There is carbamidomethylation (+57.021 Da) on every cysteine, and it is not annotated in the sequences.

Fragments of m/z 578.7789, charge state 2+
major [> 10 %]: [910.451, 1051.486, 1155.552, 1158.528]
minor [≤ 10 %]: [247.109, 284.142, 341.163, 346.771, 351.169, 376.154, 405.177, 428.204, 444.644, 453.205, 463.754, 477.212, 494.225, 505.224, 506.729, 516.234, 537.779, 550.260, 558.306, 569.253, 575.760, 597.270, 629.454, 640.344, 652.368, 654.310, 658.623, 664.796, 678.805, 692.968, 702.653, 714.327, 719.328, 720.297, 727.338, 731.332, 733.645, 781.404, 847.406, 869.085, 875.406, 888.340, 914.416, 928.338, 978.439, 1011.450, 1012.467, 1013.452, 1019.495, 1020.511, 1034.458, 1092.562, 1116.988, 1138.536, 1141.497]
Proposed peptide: M[+15.9949]VEEK[+86.0368]YQK - speculative
Observed mass: 1155.543 Da
Peak annotations: y4 = 652.368, y5 = 781.404, y6 = 910.451, b2 = 247.109, b3 = 376.154, b5 = 719.328

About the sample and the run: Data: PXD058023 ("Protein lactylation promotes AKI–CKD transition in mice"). Species of origin: Mus musculus. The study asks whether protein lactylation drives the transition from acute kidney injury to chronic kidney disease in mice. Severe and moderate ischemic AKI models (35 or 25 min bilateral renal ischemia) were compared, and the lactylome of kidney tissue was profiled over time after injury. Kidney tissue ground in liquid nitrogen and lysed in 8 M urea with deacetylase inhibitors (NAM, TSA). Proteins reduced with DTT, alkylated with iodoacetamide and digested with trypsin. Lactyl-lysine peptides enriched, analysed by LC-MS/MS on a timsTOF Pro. Recorded for this sample: material: kidney. The proteins had been digested by trypsin. Instrument: timsTOF Pro. Note that fragments of known charge are reported as if singly charged.